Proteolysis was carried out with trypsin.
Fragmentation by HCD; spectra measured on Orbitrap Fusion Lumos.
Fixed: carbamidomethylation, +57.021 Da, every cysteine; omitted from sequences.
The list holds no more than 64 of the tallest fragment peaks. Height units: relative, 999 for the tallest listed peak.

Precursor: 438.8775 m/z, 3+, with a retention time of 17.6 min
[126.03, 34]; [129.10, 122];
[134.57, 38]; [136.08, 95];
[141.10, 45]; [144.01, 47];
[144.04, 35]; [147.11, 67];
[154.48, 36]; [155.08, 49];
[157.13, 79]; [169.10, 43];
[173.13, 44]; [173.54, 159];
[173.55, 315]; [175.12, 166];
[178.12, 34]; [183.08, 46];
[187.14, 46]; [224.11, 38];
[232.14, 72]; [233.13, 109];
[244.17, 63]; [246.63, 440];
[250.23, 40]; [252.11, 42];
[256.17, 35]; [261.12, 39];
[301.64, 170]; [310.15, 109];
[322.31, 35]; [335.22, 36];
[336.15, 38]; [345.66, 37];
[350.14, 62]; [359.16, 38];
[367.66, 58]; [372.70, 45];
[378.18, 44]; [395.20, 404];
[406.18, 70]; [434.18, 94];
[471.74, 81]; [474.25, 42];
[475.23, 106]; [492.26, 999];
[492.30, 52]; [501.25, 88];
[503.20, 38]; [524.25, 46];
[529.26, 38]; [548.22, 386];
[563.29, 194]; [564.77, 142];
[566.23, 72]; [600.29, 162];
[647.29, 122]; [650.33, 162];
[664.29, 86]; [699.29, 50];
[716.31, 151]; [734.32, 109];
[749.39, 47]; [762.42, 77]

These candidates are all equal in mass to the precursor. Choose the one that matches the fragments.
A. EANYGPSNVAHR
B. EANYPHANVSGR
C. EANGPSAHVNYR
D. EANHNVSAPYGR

D

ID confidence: 99%
Peak annotations: 136.08 [immonium Y], 141.10 [internal AP-CO], 169.10 [internal AP], 175.12 [y1], 183.08 [b2-H2O], 224.11 [internal NH-CO], 232.14 [y2], 233.13 [internal PY-CO], 246.63 [y4^2], 252.11 [internal NH], 261.12 [internal PY], 367.66 [b7-H2O^2], 378.18 [y3-NH3], 395.20 [y3], 434.18 [b4-H2O], 474.25 [y4-H2O], 475.23 [y4-NH3], 492.26 [y4], 548.22 [b5-H2O], 563.29 [y5], 566.23 [b5], 647.29 [b6-H2O], 650.33 [y6], 734.32 [b7-H2O], 749.39 [y7]